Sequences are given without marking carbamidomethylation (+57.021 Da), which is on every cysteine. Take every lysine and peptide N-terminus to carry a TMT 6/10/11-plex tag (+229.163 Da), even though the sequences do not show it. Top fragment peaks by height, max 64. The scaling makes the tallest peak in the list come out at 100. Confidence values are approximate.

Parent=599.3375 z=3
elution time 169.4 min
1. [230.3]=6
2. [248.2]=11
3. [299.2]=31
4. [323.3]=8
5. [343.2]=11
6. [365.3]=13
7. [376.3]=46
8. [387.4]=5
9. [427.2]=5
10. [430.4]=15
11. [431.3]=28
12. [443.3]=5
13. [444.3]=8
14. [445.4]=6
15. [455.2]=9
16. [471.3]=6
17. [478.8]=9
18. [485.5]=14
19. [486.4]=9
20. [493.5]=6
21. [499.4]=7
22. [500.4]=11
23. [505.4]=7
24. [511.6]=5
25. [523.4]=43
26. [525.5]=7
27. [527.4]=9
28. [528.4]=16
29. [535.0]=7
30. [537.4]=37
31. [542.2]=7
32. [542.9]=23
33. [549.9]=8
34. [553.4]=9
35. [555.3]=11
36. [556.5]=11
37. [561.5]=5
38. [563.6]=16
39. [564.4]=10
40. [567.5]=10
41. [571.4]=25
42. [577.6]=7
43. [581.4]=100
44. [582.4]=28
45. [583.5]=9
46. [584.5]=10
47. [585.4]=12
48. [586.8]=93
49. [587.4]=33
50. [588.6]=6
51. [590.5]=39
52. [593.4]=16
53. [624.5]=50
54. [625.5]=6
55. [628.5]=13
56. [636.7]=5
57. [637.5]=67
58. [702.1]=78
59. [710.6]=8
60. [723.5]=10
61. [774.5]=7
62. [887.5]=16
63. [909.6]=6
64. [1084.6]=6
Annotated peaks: y1 376.3 | y2 523.4 | y3 624.5 | y4 723.5 | y5 909.6 | y5²⁺ 455.2 | y7²⁺ 561.5 | b6 774.5 | b7 887.5 | b7²⁺ 444.3 | b8²⁺ 537.4 | b9²⁺ 586.8 | b10²⁺ 637.5 | y2-H2O 505.4 | b3-H2O 499.4 | b8-H2O²⁺ 528.4 | b10-H2O²⁺ 628.5 | b11-H2O²⁺ 702.1 | prec-H2O³⁺ 593.4 | y3+i 625.5
Plausible peptides: {"DDGSAVIWVTFK": "90%", "M(+15.99)FLHLWVM(+15.99)TK": "5%"}
PTMs: only the fixed ones
Chemical formula: C78[13C]8H132N16[15N]2O23
Monoisotopic mass: 1794.9922 Da
Precursor neutral mass: 1794.991 Da
Stretches of unproven order: D1-A5

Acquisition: This one is from Homo sapiens. The protein sample was treated with trypsin for digestion. Instrument and fragmentation method: Orbitrap Fusion Lumos, CID. Expect fragment mass errors of up to 0.5 m/z.